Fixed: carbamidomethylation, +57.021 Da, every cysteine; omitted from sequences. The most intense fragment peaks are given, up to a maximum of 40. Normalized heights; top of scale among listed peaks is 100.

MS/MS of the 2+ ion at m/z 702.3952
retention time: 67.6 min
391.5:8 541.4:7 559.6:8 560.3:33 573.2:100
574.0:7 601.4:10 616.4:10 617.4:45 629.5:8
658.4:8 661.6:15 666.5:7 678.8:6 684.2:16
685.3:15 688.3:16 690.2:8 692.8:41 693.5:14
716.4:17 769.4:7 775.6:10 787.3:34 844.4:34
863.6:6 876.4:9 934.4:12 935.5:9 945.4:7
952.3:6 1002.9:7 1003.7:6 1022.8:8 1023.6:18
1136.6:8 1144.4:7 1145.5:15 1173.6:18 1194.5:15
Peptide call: GPILCFVGPPGVGK(+6)
Probability correct: 99%
PTMs: a heavy SILAC label on K14
Monoisotopic mass: 1402.7738 Da
Mass error: +1.4 ppm
Intensity explained: 39%
Source protein: Lon protease homolog 2, peroxisomal (Lonp2, Q9DBN5)
Residues: 368-381
Species: Mus musculus
Neutral mass: 1402.776 Da
Marked peaks: 541.4 = b5+; 560.3 = y6+; 617.4 = y7+; 688.3 = b6+; 693.5 = precursor-H2O++; 716.4 = y8+; 769.4 = b7-H2O+; 787.3 = b7+; 844.4 = b8+; 1023.6 = y10+; 1136.6 = y11+; 1194.5 = b12+

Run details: The sample analysed here came from Mus musculus. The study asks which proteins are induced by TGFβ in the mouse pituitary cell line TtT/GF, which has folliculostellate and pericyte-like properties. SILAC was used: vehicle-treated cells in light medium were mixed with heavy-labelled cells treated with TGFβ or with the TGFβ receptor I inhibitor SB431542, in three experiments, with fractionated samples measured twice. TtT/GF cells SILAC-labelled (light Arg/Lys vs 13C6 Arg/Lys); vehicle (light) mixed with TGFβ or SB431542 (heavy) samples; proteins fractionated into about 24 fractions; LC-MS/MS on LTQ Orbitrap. Experimental condition: strain: TtT/GF; material: cultured cells; silac mix: vehicle (light) and TGFβ (heavy); fraction: fraction 24. The protein sample was treated with trypsin for digestion. The instrument used was LTQ Orbitrap. Fragments were measured at unit resolution, so match them within 0.5 m/z.